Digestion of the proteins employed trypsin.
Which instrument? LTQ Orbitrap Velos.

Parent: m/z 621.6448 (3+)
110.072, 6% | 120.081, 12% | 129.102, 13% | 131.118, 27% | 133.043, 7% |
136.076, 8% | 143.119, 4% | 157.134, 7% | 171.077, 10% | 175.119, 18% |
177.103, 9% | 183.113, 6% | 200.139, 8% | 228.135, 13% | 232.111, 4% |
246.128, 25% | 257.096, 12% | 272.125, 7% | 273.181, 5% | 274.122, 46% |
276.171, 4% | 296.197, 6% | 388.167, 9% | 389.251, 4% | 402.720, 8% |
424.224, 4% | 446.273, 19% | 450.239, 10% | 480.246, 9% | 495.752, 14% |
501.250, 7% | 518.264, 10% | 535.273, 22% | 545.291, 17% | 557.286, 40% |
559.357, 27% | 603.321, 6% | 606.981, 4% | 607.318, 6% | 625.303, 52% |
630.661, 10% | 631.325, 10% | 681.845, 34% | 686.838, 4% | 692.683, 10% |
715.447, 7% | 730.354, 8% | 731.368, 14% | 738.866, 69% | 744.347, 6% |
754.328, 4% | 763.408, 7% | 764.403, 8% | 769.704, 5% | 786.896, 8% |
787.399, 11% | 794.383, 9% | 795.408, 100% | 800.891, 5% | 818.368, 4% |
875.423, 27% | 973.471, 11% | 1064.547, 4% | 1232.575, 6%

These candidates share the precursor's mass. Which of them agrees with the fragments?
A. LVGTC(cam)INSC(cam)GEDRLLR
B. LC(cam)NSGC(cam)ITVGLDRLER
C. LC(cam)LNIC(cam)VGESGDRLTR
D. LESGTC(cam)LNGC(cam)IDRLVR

C
The counts of b and y ions that match are 2 for A, 5 for B, 15 for C and 3 for D.

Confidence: confident, 99%
Ion assignments:
175.119  y1 +R
276.171  y2 +T
389.251  y3 +L
273.181  y4^2+ +R
402.720  y7^2+ +SGD
495.752  y9^2+ +GE
545.291  y10^2+ +V
625.303  y11^2+ +C(cam)
681.845  y12^2+ +I
738.866  y13^2+ +N
795.408  y14^2+ +L
875.423  y15^2+ +C(cam)
274.122  b2 +LC(cam)
501.250  b4 +LN
794.383  b14^2+
787.399  y7-NH3
973.471  y9-NH3
1232.575  y11-NH3
730.354  y13-NH3^2+
786.896  y14-NH3^2+
246.128  a2
200.139  internal LN-CO
228.135  internal LN
388.167  internal C(cam)LN
133.043  immonium C(cam)
Another precursor seems to contribute: TRPEFYLNSHM(ox)DQQGVISAIR (4+, m/z 620.31): y4 446.273, y5 559.357, b5 631.325, y7 715.447